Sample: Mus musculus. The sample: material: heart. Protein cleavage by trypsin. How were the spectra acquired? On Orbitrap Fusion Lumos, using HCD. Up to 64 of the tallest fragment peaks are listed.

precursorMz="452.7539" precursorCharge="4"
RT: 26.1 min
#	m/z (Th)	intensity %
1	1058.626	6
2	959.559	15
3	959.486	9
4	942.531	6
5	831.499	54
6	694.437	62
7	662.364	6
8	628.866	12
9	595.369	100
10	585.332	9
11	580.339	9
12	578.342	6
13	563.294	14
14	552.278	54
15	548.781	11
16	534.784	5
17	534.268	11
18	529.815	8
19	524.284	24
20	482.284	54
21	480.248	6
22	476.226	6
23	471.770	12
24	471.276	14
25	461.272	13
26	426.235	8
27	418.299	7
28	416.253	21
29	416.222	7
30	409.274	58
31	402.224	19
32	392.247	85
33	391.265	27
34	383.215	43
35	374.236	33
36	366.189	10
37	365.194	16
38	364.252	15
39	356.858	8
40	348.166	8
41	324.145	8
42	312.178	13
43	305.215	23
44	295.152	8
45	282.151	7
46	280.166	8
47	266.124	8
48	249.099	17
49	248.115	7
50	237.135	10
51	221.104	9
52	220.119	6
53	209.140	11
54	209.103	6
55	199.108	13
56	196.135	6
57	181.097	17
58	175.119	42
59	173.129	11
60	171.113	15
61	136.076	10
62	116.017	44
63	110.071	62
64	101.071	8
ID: [TMTpro]-SC[Carbamidomethyl]PTVQHVLVAHR (prob. 0.99)
Elemental formula: C72[13C]7H131N23[15N]2O21S
Calculated monoisotopic mass: 1806.9848 Da
Mass error: +1.0 ppm
Bond coverage: 12 of 12
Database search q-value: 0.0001
Source protein: Acetyl-coenzyme A synthetase 2-like, mitochondrial (Acss1, Q99NB1)
Position in protein: 234-246
Neutral mass: 1806.986 Da
Order not fixed by the main ion series: none
Fragment assignments:
ion	m/z
immonium Q	101.071
immonium H	110.071
int(VA)	171.113
y1	175.119
int(PT-H2O)	181.097
int(PT)	199.108
int(AH)	209.103
int(HV-CO)	209.140
int(HV)	237.135
int(QH)	266.124
y2-NH3	295.152
whole tag	305.215
y2	312.178
a1	364.252
int(VQH)	365.194
y3-NH3	366.189
y3	383.215
b1	392.247
y7^2	416.253
int(PTVQ)	426.235
y8-NH3^2	471.770
y4	482.284
a2	524.284
y9^2	529.815
b2-H2O	534.268
b7-H2O^2	548.781
b2	552.278
int(PTVQH)	563.294
y5-NH3	578.342
y10^2	580.339
y5	595.369
y11^2	628.866
int(PTVQHV)	662.364
y6	694.437
y7	831.499
y8-NH3	942.531
y8	959.559
y9	1058.626